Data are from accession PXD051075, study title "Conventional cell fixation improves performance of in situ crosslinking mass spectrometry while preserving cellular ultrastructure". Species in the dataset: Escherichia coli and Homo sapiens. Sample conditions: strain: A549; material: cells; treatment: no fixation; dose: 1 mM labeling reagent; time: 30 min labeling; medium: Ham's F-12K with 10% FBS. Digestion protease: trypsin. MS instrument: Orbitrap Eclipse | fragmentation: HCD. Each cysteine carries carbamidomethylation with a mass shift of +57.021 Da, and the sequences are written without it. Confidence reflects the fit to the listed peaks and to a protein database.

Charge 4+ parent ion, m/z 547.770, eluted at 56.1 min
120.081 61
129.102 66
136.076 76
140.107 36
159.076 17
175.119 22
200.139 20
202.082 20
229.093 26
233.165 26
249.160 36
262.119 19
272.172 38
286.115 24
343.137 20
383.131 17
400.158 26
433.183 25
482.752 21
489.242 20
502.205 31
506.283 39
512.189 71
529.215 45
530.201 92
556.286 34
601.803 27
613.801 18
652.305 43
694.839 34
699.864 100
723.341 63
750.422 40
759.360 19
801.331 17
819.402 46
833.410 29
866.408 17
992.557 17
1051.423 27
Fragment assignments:
- imm F, 120.08
- imm Y, 136.08
- y1, 175.12
- y2, 272.17
- y8^2, 482.75
- y4, 506.28
- y9^2, 556.29
- y12^2, 694.84
- y13^2, 759.36
Interpretation: LKNWEEGGYFNTDKPHPR
Confidence: probable
Mods: none
Calculated monoisotopic mass: 2187.0498 Da
Bond coverage: 7 of 17
Species: Homo sapiens
Stretches of unproven order: L1-E5, G7-Y9, N11-K14, P15-H16